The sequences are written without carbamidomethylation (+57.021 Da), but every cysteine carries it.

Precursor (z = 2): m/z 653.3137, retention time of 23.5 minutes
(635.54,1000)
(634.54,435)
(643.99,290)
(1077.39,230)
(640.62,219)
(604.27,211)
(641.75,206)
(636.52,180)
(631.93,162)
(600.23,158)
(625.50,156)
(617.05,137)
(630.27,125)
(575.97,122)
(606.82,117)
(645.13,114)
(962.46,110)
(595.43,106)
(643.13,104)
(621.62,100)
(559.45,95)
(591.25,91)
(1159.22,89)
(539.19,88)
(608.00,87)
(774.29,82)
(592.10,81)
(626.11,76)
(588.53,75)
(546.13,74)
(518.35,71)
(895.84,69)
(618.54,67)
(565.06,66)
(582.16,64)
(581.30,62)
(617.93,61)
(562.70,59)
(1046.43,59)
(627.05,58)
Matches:
* DLDSTQQEELK (almost certain, 99%)
Modified residues: none | Elemental formula: C53H88N14O24 | Calculated mass: 1304.6096 Da | Precursor error: +2.5 ppm | Cleavages seen: 5 of 10 | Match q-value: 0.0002 | Order not fixed by the main ion series: D1-L2, S4-T5, L10-K11
Annotated peaks: 518.35 = y4 | 539.19 = y9++ | 643.13 = b6-NH3 | 774.29 = y6 | 962.46 = y8 | 1046.43 = b9 | 1077.39 = y9

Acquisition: Derived from Eubacterium limosum. Proteome of Eubacterium limosum grown on gamma-butyrobetaine to identify enzymes for its demethylation. Four biological replicate cultures were analyzed; comparison to lactate-grown cells comes from earlier datasets. Sample details: strain: ATCC 8486; genome: CP019962.1; material: cells; treatment: gamma-butyrobetaine as growth substrate; dose: 50 mM; medium: defined anaerobic low salt medium. The sample was digested using trypsin. Acquired on Orbitrap Fusion. Fragment tolerance: 0.5 m/z.